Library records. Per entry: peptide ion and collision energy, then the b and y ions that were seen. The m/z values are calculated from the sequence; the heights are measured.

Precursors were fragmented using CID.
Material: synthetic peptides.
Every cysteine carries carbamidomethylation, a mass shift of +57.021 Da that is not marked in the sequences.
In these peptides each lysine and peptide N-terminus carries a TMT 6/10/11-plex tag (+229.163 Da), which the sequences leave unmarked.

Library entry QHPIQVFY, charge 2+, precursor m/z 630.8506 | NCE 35
[329.150,7%] (y2)
[353.216,6%] (b4^2)
[358.229,3%] (b1)
[417.245,83%] (b5^2)
[428.218,2%] (y3)
[466.779,100%] (b6^2)
[495.288,25%] (b2)
[540.314,62%] (b7^2)
[556.277,7%] (y4)
[705.424,22%] (b4)
[766.413,9%] (y6)
[833.483,10%] (b5)
[932.552,9%] (b6)

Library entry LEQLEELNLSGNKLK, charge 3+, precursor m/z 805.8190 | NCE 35
[343.254,32%] (b1)
[376.276,52%] (y1)
[423.812,13%] (y3^2)
[472.297,58%] (b2)
[480.834,10%] (y4^2)
[489.360,48%] (y2)
[509.345,32%] (y5^2)
[552.861,52%] (y6^2)
[600.355,55%] (b3)
[609.403,52%] (y7^2)
[666.424,52%] (y8^2)
[713.440,52%] (b4)
[722.966,84%] (y9^2)
[787.488,39%] (y10^2)
[842.482,61%] (b5)
[846.618,16%] (y3)
[852.009,55%] (y11^2)
[908.551,32%] (y12^2)
[960.661,13%] (y4)
[964.049,100%] (b13^2)
[971.525,84%] (b6)
[972.580,61%] (y13^2)
[1017.682,39%] (y5)
[1020.591,94%] (b14^2)
[1037.101,100%] (y14^2)
[1084.609,42%] (b7)
[1104.714,65%] (y6)
[1198.652,39%] (b8)
[1217.798,16%] (y7)
[1311.736,19%] (b9)
[1331.841,19%] (y8)
[1398.768,13%] (b10)
[1444.925,6%] (y9)
[1455.789,6%] (b11)
[1569.832,3%] (b12)
[1703.010,3%] (y11)

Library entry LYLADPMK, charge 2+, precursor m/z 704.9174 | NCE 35
[343.254,6%] (b1)
[376.276,7%] (y1)
[506.318,8%] (b2)
[507.316,2%] (y2)
[604.369,100%] (y3)
[619.402,9%] (b3)
[690.439,7%] (b4)
[719.396,4%] (y4)
[790.433,5%] (y5)
[805.466,94%] (b5)
[903.517,5%] (y6)
[1033.559,2%] (b7)
[1066.580,7%] (y7)

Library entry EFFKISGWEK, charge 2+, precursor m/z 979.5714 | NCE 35
[359.213,16%] (b1)
[376.276,38%] (y1)
[505.318,22%] (y2)
[506.281,20%] (b2)
[562.349,3%] (b5^2)
[605.865,4%] (b6^2)
[634.376,3%] (b7^2)
[653.350,23%] (b3)
[691.398,13%] (y3)
[726.934,19%] (y8^2)
[748.419,38%] (y4)
[791.937,15%] (b9^2)
[800.469,100%] (y9^2)
[835.451,88%] (y5)
[948.535,61%] (y6)
[1010.608,71%] (b4)
[1123.692,50%] (b5)
[1210.724,19%] (b6)
[1267.745,12%] (b7)
[1305.793,21%] (y7)
[1452.861,14%] (y8)
[1453.824,22%] (b8)
[1582.867,33%] (b9)
[1599.930,19%] (y9)

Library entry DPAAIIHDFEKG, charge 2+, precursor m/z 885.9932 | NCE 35
[345.197,59%] (b1)
[433.297,21%] (y2)
[442.250,4%] (b2)
[481.251,7%] (y6^2)
[513.287,17%] (b3)
[531.793,2%] (b8^2)
[537.793,5%] (y7^2)
[562.340,10%] (y3)
[584.324,49%] (b4)
[594.335,4%] (y8^2)
[605.327,33%] (b9^2)
[629.853,7%] (y9^2)
[665.372,18%] (y10^2)
[669.848,11%] (b10^2)
[697.408,65%] (b5)
[709.408,90%] (y4)
[713.898,100%] (y11^2)
[810.492,55%] (b6)
[824.435,43%] (y5)
[848.477,78%] (b11^2)
[947.551,13%] (b7)
[961.494,74%] (y6)
[1062.578,51%] (b8)
[1074.578,66%] (y7)
[1187.662,22%] (y8)
[1209.646,19%] (b9)
[1258.699,12%] (y9)
[1329.736,3%] (y10)
[1338.689,11%] (b10)
[1426.789,64%] (y11)

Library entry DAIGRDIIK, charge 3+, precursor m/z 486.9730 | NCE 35
[245.184,1%] (y2^2)
[345.197,37%] (b1)
[359.239,2%] (y4^2)
[371.724,34%] (b5^2)
[376.276,63%] (y1)
[416.234,10%] (b2)
[429.238,100%] (b6^2)
[437.290,1%] (y5^2)
[465.800,8%] (y6^2)
[489.360,2%] (y2)
[522.342,7%] (y7^2)
[529.318,22%] (b3)
[542.322,25%] (b8^2)
[557.861,70%] (y8^2)
[586.340,9%] (b4)
[602.444,39%] (y3)
[717.471,16%] (y4)
[857.468,1%] (b6)

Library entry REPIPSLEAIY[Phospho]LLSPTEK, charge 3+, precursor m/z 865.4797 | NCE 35
[352.213,1%] (y4^2)
[376.276,17%] (y1)
[386.271,3%] (b1)
[395.729,2%] (y5^2)
[411.755,1%] (b5^2)
[455.271,1%] (b6^2)
[505.318,6%] (y2)
[511.813,5%] (b7^2)
[515.314,5%] (b2)
[576.335,15%] (b8^2)
[606.366,8%] (y3)
[612.367,17%] (b3)
[630.328,2%] (y8^2)
[668.395,17%] (b10^2)
[686.870,4%] (y9^2)
[703.419,72%] (y4)
[722.389,2%] (y10^2)
[725.451,16%] (b4)
[786.910,5%] (y11^2)
[789.910,44%] (b11^2)
[790.451,100%] (y5)
[822.503,11%] (b5)
[843.452,26%] (y12^2)
[846.452,94%] (b12^2)
[886.968,3%] (y13^2)
[903.535,79%] (y6)
[909.536,3%] (b6)
[935.494,5%] (y14^2)
[946.510,14%] (b14^2)
[1016.619,7%] (y7)
[1022.620,3%] (b7)
[1040.563,2%] (y16^2)
[1045.560,3%] (b16^2)
[1105.084,1%] (y17^2)
[1110.082,7%] (b17^2)
[1151.662,3%] (b8)
[1222.699,4%] (b9)
[1259.649,8%] (y8)
[1335.783,2%] (b10)
[1372.733,1%] (y9)
[1443.770,7%] (y10)
[1572.812,2%] (y11)

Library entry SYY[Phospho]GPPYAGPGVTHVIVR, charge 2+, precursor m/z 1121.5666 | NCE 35
[387.271,6%] (y3)
[480.266,12%] (b2)
[486.340,7%] (y4)
[489.298,1%] (y9^2)
[623.399,14%] (y5)
[634.859,2%] (y12^2)
[683.385,2%] (y13^2)
[723.295,27%] (b3)
[724.446,31%] (y6)
[731.912,6%] (y14^2)
[760.423,4%] (y15^2)
[780.317,21%] (b4)
[823.515,8%] (y7)
[877.369,6%] (b5)
[878.900,6%] (b14^2)
[880.536,5%] (y8)
[881.937,3%] (y16^2)
[928.435,5%] (b15^2)
[963.469,8%] (y17^2)
[974.422,7%] (b6)
[977.589,40%] (y9)
[984.977,18%] (b16^2)
[1034.611,100%] (y10)
[1105.648,40%] (y11)
[1137.486,22%] (b7)
[1208.523,49%] (b8)
[1265.544,27%] (b9)
[1268.711,7%] (y12)
[1362.597,2%] (b10)
[1365.764,13%] (y13)
[1419.618,3%] (b11)
[1462.817,38%] (y14)
[1518.687,14%] (b12)
[1519.838,40%] (y15)
[1756.793,3%] (b14)
[1762.868,5%] (y16)
[1855.862,10%] (b15)
[1925.931,4%] (y17)
[1968.946,8%] (b16)